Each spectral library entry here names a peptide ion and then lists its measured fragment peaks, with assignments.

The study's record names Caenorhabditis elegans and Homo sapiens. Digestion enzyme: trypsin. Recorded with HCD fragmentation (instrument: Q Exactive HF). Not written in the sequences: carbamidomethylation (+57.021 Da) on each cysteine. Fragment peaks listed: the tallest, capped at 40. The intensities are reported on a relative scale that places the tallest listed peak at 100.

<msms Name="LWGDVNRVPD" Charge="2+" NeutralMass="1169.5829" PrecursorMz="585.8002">
<peak_mz>86.097 101.072 110.072 120.081 127.087 129.102 130.065 130.086 132.081 136.076 141.102 147.113 159.091 170.061 175.089 175.119 182.129 183.113 187.070 187.086 200.139 210.123 228.134 231.097 272.176 288.203 296.153 300.171 324.145 542.270 600.305 641.337 699.381 814.414 829.458 841.432 871.428 912.500 942.529 1057.494</peak_mz>
<relInt>72 9 11 21 6 11 15 6 13 20 100 11 29 8 6 11 8 12 6 24 18 8 10 55 48 21 8 19 10 12 12 8 34 9 9 14 99 11 7 9</relInt>
<ion>"imm(L/I)" "" "" "" "" "" "" "" "" "" "" "" "imm(W)" "" "" "" "" "" "" "" "" "" "" "y2" "a2" "" "" "b2" "" "" "y5" "" "y6" "y7" "" "b7" "y8" "" "" ""</ion>
</msms>
Confidence in the match: very strong, 99%

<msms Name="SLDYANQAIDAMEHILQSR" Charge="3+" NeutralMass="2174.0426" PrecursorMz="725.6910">
<peak_mz>173.129 175.119 201.124 226.082 229.118 235.107 243.109 243.135 251.102 262.151 279.097 297.119 300.156 314.143 316.150 350.135 368.154 377.222 385.183 390.209 451.219 503.294 504.306 542.782 600.297 616.380 656.837 692.357 747.875 753.437 797.516 813.411 848.927 882.481 1013.520 1084.557 1110.687 1199.583 1312.669 1383.705</peak_mz>
<relInt>100 5 43 7 14 5 16 4 27 8 15 7 5 18 40 6 5 5 9 13 4 22 4 7 10 14 8 11 10 21 11 5 4 14 13 20 4 36 22 15</relInt>
<ion>"a2" "y1" "b2" "" "internal-LD" "internal-YA" "internal-NQ" "" "internal-DY-CO" "y2" "internal-DY" "" "internal-AID" "" "b3" "internal-DYA" "" "y6++" "internal-ANQA" "y3" "" "y4" "" "y9++" "y10++" "y5" "y11++" "y12++" "y13-NH3++" "y6" "" "y14++" "y15++" "y7" "y8" "y9" "" "y10" "y11" "y12"</ion>
</msms>
Confidence in the match: very strong, 99%

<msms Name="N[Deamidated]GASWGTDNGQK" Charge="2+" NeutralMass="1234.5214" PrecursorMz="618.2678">
<peak_mz>86.097 101.071 110.072 127.051 129.066 129.103 130.086 145.061 147.113 155.093 159.077 159.092 173.056 175.119 186.088 199.071 201.124 216.098 223.156 244.092 246.125 249.098 251.151 258.145 260.197 266.125 303.131 313.114 331.124 332.195 394.222 422.217 446.237 517.283 536.253 561.267 701.322 719.333 905.412 992.443</peak_mz>
<relInt>38 18 100 10 11 55 28 11 55 25 14 30 61 23 10 22 12 16 11 30 18 23 10 15 12 42 12 21 14 19 11 13 21 10 12 10 11 81 28 19</relInt>
<ion>"" "imm(Q)" "" "" "internal-GA" "y1-H2O" "y1-NH3" "a2" "y1" "" "internal-AS" "imm(W)" "b2" "" "internal-GQ" "" "" "a3" "" "b3" "" "" "" "y2-NH3" "" "" "a4" "b4-H2O" "b4" "y3" "" "" "y4" "" "" "y5" "y7-H2O" "y7" "y8" "y9"</ion>
</msms>
Confidence in the match: very strong, 98%

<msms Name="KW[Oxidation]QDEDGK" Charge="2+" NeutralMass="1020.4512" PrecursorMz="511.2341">
<peak_mz>72.082 84.045 84.081 86.097 101.108 102.056 110.072 115.087 127.087 129.103 130.087 133.061 136.076 141.103 143.082 146.060 147.113 155.081 169.097 173.093 175.087 175.119 186.055 186.124 187.108 201.087 204.135 285.101 310.175 311.179 319.161 398.186 430.195 448.203 563.230 673.278 674.266 691.292 818.333 893.363</peak_mz>
<relInt>5 6 100 6 13 15 11 10 6 90 17 5 10 10 14 4 30 6 8 6 17 7 5 10 6 6 47 9 5 9 9 11 5 9 9 5 10 8 5 11</relInt>
<ion>"" "imm(E-H2O)" "imm(K-NH3)" "" "a1" "imm(E)" "" "" "" "y1-H2O" "y1-NH3" "" "" "" "" "" "y1" "" "" "" "" "" "" "y2-H2O" "y2-NH3" "" "y2" "" "" "" "y3" "" "y4-H2O" "y4" "y5" "y6-H2O" "y6-NH3" "y6" "b6" "y7"</ion>
</msms>
Confidence in the match: strong, 90%